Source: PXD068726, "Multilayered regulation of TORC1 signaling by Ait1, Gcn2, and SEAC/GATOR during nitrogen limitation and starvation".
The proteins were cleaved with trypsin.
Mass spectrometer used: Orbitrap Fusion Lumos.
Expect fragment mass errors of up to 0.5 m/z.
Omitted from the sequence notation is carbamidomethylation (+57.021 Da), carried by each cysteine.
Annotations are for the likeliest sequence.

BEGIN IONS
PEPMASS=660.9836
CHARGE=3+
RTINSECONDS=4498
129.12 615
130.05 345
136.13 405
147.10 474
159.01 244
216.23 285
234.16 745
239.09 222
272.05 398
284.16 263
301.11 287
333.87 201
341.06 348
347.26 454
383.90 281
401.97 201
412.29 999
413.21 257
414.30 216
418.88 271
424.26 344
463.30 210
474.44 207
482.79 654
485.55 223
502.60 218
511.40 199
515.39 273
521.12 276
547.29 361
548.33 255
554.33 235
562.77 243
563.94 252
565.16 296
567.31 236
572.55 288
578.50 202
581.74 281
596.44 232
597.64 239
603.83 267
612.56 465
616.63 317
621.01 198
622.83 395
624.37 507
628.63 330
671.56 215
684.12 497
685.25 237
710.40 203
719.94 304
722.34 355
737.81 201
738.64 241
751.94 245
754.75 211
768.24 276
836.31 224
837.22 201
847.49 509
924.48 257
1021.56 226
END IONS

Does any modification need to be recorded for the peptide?
Yes. Mods: phosphorylation on S3.

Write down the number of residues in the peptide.
A total of 17 residues.

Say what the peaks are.
129.12 -> a1 or y1-H2O, 136.13 -> imm. Y, 147.10 -> y1, 234.16 -> y2, 272.05 -> b2, 341.06 -> b3-H3PO4, 347.26 -> y3, 412.29 -> b4-H3PO4, 413.21 -> b4-H3PO4 iso1, 418.88 -> b7++, 424.26 -> y7++, 482.79 -> b8++, 511.40 -> b9++, 547.29 -> y5, 612.56 -> b16+++, 624.37 -> b6-H3PO4, 628.63 -> precursor-H3PO4+++, 722.34 -> b6, 768.24 -> b13++, 836.31 -> b7, 847.49 -> y7

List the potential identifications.
RDS[+79.9663]APDNQGIYHTVISK (prob. 99%)

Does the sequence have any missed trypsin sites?
missed=1; after R1.

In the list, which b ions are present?
b2, b6, b7, b8, b9, b13 and b16.

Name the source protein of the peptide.
Morphogenesis-related protein MSB1 (MSB1, P21339), residues 536 to 552.

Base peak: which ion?
At m/z 412.29: b4-H3PO4, corresponding to the first 4 residues (RDSA), charge 1+ after loss of phosphoric acid.